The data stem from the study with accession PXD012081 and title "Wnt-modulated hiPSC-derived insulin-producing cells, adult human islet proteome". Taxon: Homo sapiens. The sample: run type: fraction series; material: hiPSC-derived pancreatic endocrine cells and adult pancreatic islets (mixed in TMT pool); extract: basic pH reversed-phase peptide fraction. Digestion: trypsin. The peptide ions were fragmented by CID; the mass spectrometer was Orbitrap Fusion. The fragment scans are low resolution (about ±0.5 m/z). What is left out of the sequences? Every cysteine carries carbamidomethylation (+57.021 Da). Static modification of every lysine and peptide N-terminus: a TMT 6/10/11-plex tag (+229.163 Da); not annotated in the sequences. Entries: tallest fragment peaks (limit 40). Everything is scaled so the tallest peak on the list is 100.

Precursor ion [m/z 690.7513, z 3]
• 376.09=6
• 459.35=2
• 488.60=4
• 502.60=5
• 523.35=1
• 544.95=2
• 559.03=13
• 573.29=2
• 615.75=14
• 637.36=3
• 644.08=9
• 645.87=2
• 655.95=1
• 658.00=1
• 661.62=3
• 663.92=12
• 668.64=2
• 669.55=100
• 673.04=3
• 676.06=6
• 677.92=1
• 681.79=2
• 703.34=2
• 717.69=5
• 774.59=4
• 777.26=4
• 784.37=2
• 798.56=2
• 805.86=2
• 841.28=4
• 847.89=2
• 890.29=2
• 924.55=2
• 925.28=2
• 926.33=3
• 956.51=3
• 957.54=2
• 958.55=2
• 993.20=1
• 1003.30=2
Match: YKPGVLLGFNM[Oxidation]K (prob. 0.99)
Molecular formula: C89[13C]12H163N18[15N]3O22S; Error: +0.2 ppm; Explained intensity: 23%; Backbone bonds with an ion: 6 of 11; Source protein: Activity-dependent neuroprotector homeobox protein (ADNP, Q9H2P0); Taxon: Homo sapiens; Neutral mass: 2069.232 Da; Stretches of unproven order: Y1-L6
Peaks accounted for:
b(6)^2+: 559.03
b(7)^2+: 615.75
y(3): 637.36
b(8)^2+: 644.08
b(9)^2+: 717.69
b(10)^2+: 774.59
y(5): 841.28
b(11)^2+: 847.89